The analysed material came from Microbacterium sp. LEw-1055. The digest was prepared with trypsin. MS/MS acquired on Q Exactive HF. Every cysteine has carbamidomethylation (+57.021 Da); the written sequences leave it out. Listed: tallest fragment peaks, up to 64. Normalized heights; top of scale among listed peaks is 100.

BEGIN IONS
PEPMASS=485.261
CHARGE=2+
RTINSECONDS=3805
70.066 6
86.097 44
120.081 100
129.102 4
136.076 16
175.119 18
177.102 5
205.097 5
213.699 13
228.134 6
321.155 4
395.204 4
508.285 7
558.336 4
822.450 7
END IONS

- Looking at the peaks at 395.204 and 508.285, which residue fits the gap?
  They sit 113.081 apart, and that matches leucine or isoleucine (L/I) (residue mass 113.084).

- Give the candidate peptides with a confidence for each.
  1. FGGSIIGYR, 0.99

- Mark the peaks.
  86.097,imm L/I
120.081,imm F
136.076,imm Y
175.119,y1
177.102,a2
205.097,b2
321.155,y2-17
395.204,y3
508.285,y4
822.450,y8

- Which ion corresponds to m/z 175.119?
  Peak at m/z 175.119, assigned y1: the last residue (R), charge 1+.